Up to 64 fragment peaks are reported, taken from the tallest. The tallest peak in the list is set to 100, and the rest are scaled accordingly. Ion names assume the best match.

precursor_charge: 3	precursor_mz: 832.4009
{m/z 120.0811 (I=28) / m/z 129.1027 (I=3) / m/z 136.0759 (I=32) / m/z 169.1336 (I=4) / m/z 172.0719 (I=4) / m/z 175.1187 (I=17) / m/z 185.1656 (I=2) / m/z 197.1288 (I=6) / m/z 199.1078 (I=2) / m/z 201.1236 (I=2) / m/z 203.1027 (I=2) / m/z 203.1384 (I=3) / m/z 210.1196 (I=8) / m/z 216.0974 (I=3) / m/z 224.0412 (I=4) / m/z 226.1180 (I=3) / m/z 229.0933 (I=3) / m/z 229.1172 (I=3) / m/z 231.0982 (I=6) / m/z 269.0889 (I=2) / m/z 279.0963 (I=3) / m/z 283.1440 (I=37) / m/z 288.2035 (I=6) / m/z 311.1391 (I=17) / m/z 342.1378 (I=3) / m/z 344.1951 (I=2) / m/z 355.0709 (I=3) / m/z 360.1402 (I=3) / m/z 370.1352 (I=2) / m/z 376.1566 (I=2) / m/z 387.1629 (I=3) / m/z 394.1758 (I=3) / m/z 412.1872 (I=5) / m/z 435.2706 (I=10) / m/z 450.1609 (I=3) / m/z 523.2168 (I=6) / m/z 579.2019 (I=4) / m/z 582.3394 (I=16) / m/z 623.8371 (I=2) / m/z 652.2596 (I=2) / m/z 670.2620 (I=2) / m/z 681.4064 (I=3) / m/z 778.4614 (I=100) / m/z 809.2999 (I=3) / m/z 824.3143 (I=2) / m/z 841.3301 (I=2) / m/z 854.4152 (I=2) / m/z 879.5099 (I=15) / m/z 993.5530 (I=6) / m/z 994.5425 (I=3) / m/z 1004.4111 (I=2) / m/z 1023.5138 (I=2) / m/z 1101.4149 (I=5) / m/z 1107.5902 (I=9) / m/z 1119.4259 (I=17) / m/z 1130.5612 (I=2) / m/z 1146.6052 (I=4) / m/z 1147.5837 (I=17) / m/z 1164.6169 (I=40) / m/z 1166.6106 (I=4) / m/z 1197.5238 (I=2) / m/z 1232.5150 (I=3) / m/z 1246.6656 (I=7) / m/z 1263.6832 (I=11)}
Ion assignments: 175.1187 y1, 288.2035 y2, 435.2706 y3, 582.3394 y4, 681.4064 y5, 778.4614 y6, 879.5099 y7, 993.5530 y8, 1107.5902 y9, 1164.6169 y10, 1263.6832 y11, 311.1391 b2, 412.1872 b3, 841.3301 b7, 1119.4259 b9, 1232.5150 b10, 1146.6052 y10-H2O, 1147.5837 y10-NH3, 1246.6656 y11-NH3, 623.8371 y11-NH3++, 394.1758 b3-H2O, 523.2168 b4-H2O, 652.2596 b5-H2O, 824.3143 b7-NH3, 1101.4149 b9-H2O, 283.1440 a2, 169.1336 int(PV-CO), 172.0719 int(GN), 197.1288 int(PV), 199.1078 int(TP), 201.1236 int(DI-CO), 203.1027 int(TE-CO), 216.0974 int(NT), 229.0933 int(NN), 229.1172 int(DI), 231.0982 int(TE), 279.0963 int(YD), 344.1951 int(PVF), 360.1402 int(TEE), 387.1629 int(GNNT), 450.1609 int(GNYD), 120.0811 immonium F, 136.0759 immonium Y
Peptide call: FYTEEGNYDIVGNNTPVFFIR
Reliability: confident
Other candidates: none in contention
Modifications: none; Molecular formula: C116H163N27O35; Calculated monoisotopic mass: 2494.1805 Da; Explained intensity: 89%; Backbone bonds with an ion: 15 of 20; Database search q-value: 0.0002; Measured neutral mass: 2494.181 Da; Residues the ladder does not order: F1-Y2, E4-N7, Y8-D9

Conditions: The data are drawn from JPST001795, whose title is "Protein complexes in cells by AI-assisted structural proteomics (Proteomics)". The sample comes from Bacillus subtilis subsp. subtilis str. 168. Conditions of this sample: strain: 168. Protein digestion was performed with trypsin. Mass spectrometer used: Q Exactive.